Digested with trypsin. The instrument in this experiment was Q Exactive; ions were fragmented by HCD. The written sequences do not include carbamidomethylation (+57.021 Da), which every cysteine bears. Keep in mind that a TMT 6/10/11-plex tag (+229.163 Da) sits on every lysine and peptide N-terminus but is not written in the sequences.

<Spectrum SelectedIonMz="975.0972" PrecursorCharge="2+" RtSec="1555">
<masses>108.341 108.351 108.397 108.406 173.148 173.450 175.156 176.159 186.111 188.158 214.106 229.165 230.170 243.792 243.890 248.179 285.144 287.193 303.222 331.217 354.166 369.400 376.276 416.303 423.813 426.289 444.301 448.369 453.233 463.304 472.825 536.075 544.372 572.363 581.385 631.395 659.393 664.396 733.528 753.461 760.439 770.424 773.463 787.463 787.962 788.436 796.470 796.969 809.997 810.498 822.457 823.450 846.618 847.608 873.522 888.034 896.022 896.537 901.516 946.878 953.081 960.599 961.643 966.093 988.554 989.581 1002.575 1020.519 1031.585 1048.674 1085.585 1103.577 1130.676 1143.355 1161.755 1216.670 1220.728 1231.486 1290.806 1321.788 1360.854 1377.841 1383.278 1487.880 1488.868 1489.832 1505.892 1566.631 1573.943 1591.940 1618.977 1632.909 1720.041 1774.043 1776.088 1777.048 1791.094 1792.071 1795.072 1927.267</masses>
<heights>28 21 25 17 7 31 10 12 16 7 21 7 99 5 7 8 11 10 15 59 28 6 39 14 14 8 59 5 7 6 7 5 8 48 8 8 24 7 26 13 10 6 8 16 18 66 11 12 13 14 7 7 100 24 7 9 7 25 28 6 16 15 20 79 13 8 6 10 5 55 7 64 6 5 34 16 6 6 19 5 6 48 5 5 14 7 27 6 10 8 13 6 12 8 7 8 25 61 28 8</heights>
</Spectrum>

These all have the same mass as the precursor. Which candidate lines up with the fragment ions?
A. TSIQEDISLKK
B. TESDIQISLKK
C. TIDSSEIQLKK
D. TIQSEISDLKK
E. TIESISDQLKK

Choice D (TIQSEISDLKK).

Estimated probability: 99%
Fragment matches: 376.276 (y1 +K) | 733.528 (y2 +K) | 846.618 (y3 +L) | 961.643 (y4 +D) | 1048.674 (y5 +S) | 1161.755 (y6 +I) | 581.385 (y6²⁺) | 1290.806 (y7 +E) | 1377.841 (y8 +S) | 1505.892 (y9 +Q) | 753.461 (y9²⁺) | 1618.977 (y10 +I) | 809.997 (y10²⁺) | 331.217 (b1 +T) | 444.301 (b2 +I) | 572.363 (b3 +Q) | 659.393 (b4 +S) | 788.436 (b5 +E) | 901.516 (b6 +I) | 988.554 (b7 +S) | 1103.577 (b8 +D) | 1216.670 (b9 +L) | 1573.943 (b10 +K) | 787.463 (b10²⁺) | 1487.880 (y9-H2O) | 1488.868 (y9-NH3) | 426.289 (b2-H2O) | 770.424 (b5-H2O) | 1085.585 (b8-H2O) | 303.222 (a1) | 416.303 (a2) | 544.372 (a3) | 631.395 (a4) | 760.439 (a5) | 873.522 (a6) | 966.093 (precursor-H2O²⁺) | 230.170 (cleaved tag) | 787.962 (b10²⁺ iso1) | 810.498 (y10²⁺ iso1)